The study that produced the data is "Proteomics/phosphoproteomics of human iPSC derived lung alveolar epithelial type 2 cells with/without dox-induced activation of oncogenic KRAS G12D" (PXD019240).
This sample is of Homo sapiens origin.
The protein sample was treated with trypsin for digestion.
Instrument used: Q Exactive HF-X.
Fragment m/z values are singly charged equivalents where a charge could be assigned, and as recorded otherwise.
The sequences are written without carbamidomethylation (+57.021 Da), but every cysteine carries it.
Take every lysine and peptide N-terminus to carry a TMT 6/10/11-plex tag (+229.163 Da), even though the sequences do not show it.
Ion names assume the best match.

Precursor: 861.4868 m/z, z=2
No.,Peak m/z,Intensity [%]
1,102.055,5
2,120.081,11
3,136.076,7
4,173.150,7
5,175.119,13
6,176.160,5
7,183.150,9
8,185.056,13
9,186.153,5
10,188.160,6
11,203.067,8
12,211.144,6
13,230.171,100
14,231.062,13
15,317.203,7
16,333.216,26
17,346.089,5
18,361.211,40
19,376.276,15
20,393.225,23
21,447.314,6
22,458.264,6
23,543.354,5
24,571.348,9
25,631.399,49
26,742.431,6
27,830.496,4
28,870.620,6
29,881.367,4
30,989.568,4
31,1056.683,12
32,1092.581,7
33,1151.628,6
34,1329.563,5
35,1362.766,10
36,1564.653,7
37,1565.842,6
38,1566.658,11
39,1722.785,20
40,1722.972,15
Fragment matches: immonium Y = 136.076, whole tag = 230.171, a1 = 333.216, b1 = 361.211, y1 = 376.276, y2 = 447.314, b2 = 458.264, a3 = 543.354, b3 = 571.348, y4 = 631.399, y5-NH3 = 742.431, y6 = 830.496, y9 = 1151.628
Best hit: MPIYGTAQPSAK (confidence 0.99)
Precursor mass error: +0.2 ppm
Bond coverage: 7 of 11
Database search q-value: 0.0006
Measured neutral mass: 1720.959 Da
Stretches of unproven order: Y4-T6, A7-Q8, P9-S10